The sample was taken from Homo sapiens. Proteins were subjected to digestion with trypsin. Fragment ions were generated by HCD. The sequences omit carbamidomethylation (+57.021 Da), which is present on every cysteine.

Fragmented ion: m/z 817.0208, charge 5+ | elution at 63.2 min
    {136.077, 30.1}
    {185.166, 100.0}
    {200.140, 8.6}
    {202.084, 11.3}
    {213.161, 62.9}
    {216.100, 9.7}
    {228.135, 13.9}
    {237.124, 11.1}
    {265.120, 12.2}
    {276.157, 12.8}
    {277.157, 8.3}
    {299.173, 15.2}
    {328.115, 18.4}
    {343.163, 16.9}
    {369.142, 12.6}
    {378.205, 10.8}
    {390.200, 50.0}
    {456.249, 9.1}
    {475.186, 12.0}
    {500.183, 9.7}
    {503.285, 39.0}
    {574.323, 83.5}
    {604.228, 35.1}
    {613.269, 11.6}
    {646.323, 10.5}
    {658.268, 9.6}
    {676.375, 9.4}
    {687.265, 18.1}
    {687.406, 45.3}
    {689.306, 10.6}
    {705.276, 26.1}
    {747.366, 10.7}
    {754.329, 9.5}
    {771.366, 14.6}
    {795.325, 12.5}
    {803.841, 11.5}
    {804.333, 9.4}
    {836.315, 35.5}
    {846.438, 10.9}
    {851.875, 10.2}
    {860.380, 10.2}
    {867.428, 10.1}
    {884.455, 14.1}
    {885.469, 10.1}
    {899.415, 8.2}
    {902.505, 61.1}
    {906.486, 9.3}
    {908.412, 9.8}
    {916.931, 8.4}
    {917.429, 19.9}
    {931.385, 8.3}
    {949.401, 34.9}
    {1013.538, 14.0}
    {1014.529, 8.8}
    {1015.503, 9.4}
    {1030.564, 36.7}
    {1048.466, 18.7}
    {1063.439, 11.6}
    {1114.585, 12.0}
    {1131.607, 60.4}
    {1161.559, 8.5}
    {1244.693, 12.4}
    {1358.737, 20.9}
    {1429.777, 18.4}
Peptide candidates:
* IVPDDFETMLNSNINDLLMVTYLANLTQSQIALNEK	90%
Modified residues: none | Molecular formula: C179H290N44O60S2 | Error: +5.9 ppm | Bond coverage: 15 of 35 | Source protein: Eukaryotic translation initiation factor 3 subunit F (EIF3F, O00303) | Precursor neutral mass: 4080.068 Da
Interpreted peaks: 136.077: imm(Y), 185.166: a2, 200.140: internal LN-CO, 202.084: internal NS, 213.161: b2, 216.100: internal QS, 228.135: internal LN, 237.124: internal TY-CO, 265.120: internal TY, 276.157: y2, 277.157: internal YL, 299.173: internal LAN, 328.115: internal PDD, 343.163: internal IND, 378.205: internal TYL, 390.200: y3, 456.249: internal INDL, 475.186: internal PDDF, 503.285: y4, 574.323: y5, 604.228: internal PDDFE, 687.406: y6, 705.276: internal PDDFET, 885.469: y8-NH3, 899.415: b8-H2O, 902.505: y8, 917.429: b8, 1013.538: y9-NH3, 1030.564: y9, 1048.466: b9, 1114.585: y10-NH3, 1131.607: y10, 1161.559: b10, 1244.693: y11, 1358.737: y12, 1429.777: y13